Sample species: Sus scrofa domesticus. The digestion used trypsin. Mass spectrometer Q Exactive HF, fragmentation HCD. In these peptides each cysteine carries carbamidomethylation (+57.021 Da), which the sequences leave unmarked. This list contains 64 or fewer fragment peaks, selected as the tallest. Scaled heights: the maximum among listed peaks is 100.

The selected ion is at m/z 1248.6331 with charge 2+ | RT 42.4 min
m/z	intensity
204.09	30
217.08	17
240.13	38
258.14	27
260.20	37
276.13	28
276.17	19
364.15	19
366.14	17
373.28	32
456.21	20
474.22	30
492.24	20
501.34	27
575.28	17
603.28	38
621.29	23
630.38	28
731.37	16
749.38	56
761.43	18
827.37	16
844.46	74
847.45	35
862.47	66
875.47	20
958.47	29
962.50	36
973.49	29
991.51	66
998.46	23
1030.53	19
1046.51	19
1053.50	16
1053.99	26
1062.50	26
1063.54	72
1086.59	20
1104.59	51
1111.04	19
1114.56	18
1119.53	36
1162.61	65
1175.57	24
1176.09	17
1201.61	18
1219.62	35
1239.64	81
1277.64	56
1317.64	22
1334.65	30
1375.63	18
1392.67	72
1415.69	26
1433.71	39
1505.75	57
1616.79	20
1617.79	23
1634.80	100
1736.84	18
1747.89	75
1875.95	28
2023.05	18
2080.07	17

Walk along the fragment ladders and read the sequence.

Precursor (2+) at m/z 1248.6331: neutral mass 2495.252 Da.

The y ions, taken from the C-terminus, build up from water plus a proton (19.018):
y2 260.20: +241.18 = possibly K + L/I
y3 373.28: +113.08 = L/I
y4 501.34: +128.06 = Q
y5 630.38: +129.04 = E
y6 761.43: +131.05 = M
y7 875.47: +114.04 = N
y8 962.50: +87.03 = S
y9 1063.54: +101.04 = T
y10 1162.61: +99.07 = V
y11 1277.64: +115.03 = D
y12 1392.67: +115.03 = D
y13 1505.75: +113.08 = L/I
y14 1634.80: +129.05 = E
y15 1747.89: +113.09 = L/I
y17 2023.05: +275.16 = possibly F + K
MH+ - last y ion: 473.21 = a gap, not read here

b series from the N-terminal end, starting value H+ (1.007):
b2 258.14: +257.13 = possibly A + W, or E + K, or R + T
b4 474.22: +216.08 = possibly D + T, or E + S
b5 621.29: +147.07 = F
b6 749.38: +128.09 = K
b7 862.47: +113.09 = L/I
b8 991.51: +129.04 = E
b9 1104.59: +113.08 = L/I
b10 1219.62: +115.03 = D
b11 1334.65: +115.03 = D
b12 1433.71: +99.06 = V

These steps get as far as [257.13 Da][216.08 Da]FKLELDDVTSNMEQL[241.18 Da], leaving the gaps open. Leu and Ile weigh the same, so both are written L.

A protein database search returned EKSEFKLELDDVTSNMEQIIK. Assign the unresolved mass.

- EK: calculated 257.138, observed 257.13
- SE: calculated 216.075, observed 216.08
- IK: calculated 241.179, observed 241.18
Its calculated mass is 2495.247 Da, and the precursor gives 2495.252.

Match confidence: confident, 99%
Annotated peaks: 217.08 (int. SE), 240.13 (b2-H2O), 258.14 (b2), 260.20 (y2), 276.17 (int. FK), 364.15 (int. SEF), 373.28 (y3), 456.21 (b4-H2O), 474.22 (b4), 501.34 (y4), 603.28 (b5-H2O), 621.29 (b5), 630.38 (y5), 731.37 (b6-H2O), 749.38 (b6), 761.43 (y6), 844.46 (b7-H2O), 862.47 (b7), 875.47 (y7), 962.50 (y8), 973.49 (b8-H2O), 991.51 (b8), 998.46 (b17^2), 1046.51 (y9-NH3), 1053.50 (b18-H2O^2), 1053.99 (b18-NH3^2), 1062.50 (b18^2), 1063.54 (y9), 1086.59 (b9-H2O), 1104.59 (b9), 1111.04 (y19-H2O^2), 1162.61 (y10), 1175.57 (b20^2), 1201.61 (b10-H2O), 1219.62 (b10), 1239.64 (prec-H2O^2), 1277.64 (y11), 1334.65 (b11), 1375.63 (y12-NH3), 1392.67 (y12), 1415.69 (b12-H2O), 1433.71 (b12), 1505.75 (y13), 1616.79 (y14-H2O), 1617.79 (y14-NH3), 1634.80 (y14), 1747.89 (y15), 1875.95 (y16), 2023.05 (y17)